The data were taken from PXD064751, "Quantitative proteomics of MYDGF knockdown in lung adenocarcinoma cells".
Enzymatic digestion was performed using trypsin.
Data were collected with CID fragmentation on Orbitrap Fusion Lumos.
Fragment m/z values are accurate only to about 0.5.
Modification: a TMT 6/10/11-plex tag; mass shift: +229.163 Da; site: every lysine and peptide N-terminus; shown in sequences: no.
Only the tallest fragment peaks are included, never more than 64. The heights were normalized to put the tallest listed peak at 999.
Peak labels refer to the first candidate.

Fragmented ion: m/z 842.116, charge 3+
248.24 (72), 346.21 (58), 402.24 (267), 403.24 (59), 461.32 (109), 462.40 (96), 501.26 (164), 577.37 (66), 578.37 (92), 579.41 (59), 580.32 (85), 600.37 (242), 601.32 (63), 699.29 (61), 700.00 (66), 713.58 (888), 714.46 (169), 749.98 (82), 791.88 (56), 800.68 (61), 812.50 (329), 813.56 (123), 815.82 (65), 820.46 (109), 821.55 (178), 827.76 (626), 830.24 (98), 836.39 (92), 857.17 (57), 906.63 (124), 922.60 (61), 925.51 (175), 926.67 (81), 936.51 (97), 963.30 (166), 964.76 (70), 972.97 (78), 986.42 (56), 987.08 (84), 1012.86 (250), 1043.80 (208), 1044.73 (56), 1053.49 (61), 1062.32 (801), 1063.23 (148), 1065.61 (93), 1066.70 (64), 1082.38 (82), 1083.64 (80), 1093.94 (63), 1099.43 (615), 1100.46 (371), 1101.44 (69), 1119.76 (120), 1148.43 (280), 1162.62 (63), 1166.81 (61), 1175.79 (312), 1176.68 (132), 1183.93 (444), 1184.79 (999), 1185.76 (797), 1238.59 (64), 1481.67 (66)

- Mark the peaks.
  402.24 is b2 | 403.24 is b2 isotope | 501.26 is b3 | 600.37 is b4 | 601.32 is b4 isotope | 713.58 is b11^2 | 749.98 is y13^2 | 800.68 is y14^2 | 812.50 is b6 | 813.56 is b6 isotope | 836.39 is prec-H2O^3 | 857.17 is y15^2 | 906.63 is y16^2 | 925.51 is b7 | 926.67 is b7 isotope | 936.51 is b16^2 | 963.30 is y17^2 | 986.42 is b17^2 | 1012.86 is y18^2 | 1043.80 is b18^2 | 1062.32 is y19^2 | 1065.61 is b9-H2O | 1066.70 is b9-H2O isotope | 1083.64 is b9 | 1093.94 is b19^2 | 1099.43 is y10 | 1100.46 is y10 isotope | 1119.76 is y20^2 | 1166.81 is b20-H2O^2 | 1175.79 is b20^2 | 1238.59 is y11-NH3 | 1481.67 is y13-NH3

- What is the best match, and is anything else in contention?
  - GDVVIVLTGWRPGSGFTNTM[Dioxidation]R - strong, 85%

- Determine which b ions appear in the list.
  b2, b3, b4, b6, b7, b9, b11, b16, b17, b18, b19 and b20.

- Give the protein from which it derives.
  Pyruvate kinase PKM (PKM, P14618), residues 506 to 526.

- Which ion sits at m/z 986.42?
  The m/z 986.42 peak is b17^2, meaning the first 17 residues (GDVVIVLTGWRPGSGFT), charge 2+.

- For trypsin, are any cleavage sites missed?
  No site was missed.